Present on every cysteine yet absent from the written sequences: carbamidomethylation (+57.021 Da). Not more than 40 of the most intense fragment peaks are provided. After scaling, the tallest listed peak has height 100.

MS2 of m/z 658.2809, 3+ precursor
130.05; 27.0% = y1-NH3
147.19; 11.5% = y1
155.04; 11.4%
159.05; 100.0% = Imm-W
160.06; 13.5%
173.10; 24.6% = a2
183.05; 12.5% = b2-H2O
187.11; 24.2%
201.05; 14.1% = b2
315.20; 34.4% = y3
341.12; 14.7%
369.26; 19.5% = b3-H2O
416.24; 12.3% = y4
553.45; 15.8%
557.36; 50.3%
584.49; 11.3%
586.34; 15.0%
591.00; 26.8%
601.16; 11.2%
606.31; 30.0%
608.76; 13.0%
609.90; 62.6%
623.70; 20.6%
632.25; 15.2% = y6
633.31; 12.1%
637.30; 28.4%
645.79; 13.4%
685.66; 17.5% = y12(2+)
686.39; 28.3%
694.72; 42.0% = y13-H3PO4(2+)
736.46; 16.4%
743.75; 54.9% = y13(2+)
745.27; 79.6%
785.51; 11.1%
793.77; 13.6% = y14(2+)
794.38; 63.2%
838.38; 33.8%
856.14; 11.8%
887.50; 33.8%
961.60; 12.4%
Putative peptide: EAWTDGRQS(ph)TESETPAK
Conf.: 50%
Alternatives: EAWTDGRQST(ph)ESETPAK (prob. 35%); EAWTDGRQSTES(ph)ETPAK (prob. 10%)
The fragments leave the site open.
Species: Homo sapiens | Precursor neutral mass: 1971.821 Da

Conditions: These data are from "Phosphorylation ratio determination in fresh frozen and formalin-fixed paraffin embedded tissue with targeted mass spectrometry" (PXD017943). The biological source of the sample is Homo sapiens. The sample: material: fresh frozen brain tissue; clinical group: glioblastoma multiforme. The instrument used was Orbitrap Fusion Lumos. The fragment scans are low resolution (about ±0.5 m/z).